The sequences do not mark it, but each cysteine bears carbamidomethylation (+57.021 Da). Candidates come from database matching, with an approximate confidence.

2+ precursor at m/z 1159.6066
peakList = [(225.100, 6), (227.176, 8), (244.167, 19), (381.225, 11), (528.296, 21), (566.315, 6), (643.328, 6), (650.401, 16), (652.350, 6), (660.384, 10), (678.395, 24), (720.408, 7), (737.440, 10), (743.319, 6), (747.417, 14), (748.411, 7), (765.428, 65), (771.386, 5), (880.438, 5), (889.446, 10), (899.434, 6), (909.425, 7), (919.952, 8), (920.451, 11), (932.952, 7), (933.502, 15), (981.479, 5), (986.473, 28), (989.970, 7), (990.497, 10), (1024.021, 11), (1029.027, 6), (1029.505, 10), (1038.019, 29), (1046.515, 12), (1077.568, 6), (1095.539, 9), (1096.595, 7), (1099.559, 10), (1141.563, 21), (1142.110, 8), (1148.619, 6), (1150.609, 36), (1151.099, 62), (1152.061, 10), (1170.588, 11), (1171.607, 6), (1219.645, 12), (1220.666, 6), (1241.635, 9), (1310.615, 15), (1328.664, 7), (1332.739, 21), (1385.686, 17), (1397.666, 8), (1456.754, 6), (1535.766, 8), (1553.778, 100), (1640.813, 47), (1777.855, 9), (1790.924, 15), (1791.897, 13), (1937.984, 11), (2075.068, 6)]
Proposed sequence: IILNSHSPAGSAAISQQDFHPK
How sure: very strong, 99%
Competing matches: none
Calculated mass: 2317.1815 Da
Precursor error: +7.4 ppm
Intensity explained: 77%
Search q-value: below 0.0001
Taxon: Homo sapiens
Measured neutral mass: 2317.199 Da
Residues the ladder does not order: P8-A9, P21-K22
Annotation: 225.100: int SH, 227.176: b2, 244.167: y2, 381.225: y3, 528.296: y4, 643.328: y5, 650.401: a6, 660.384: b6-H2O, 678.395: b6, 747.417: b7-H2O, 748.411: b7-NH3, 765.428: b7, 771.386: y6, 880.438: y17-H2O^2, 889.446: y17^2, 899.434: y7, 932.952: y18^2, 986.473: y8, 989.970: y19^2, 1029.027: b20-H2O^2, 1029.505: b20-NH3^2, 1038.019: b20^2, 1046.515: y20^2, 1077.568: b11, 1099.559: y9, 1148.619: b12, 1150.609: precursor-H2O^2, 1151.099: precursor-NH3^2, 1170.588: y10, 1219.645: b13, 1241.635: y11, 1328.664: y12, 1332.739: b14, 1385.686: y13, 1535.766: y15-H2O, 1553.778: y15, 1640.813: y16, 1777.855: y17, 1790.924: b18, 1937.984: b19, 2075.068: b20

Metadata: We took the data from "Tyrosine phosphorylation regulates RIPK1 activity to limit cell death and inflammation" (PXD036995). Sample species: Homo sapiens. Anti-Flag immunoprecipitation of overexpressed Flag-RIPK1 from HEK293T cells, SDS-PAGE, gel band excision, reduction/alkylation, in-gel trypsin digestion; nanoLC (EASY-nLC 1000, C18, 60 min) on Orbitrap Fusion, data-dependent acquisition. Sample details: strain: HEK293T; material: cells; genotype: overexpression of Flag-tagged human RIPK1; treatment: anti-Flag pull-down of Flag-RIPK1; extract: anti-Flag immunoprecipitate, in-gel tryptic digest. Digest: trypsin. Acquisition details: instrument Orbitrap Fusion, fragmentation HCD.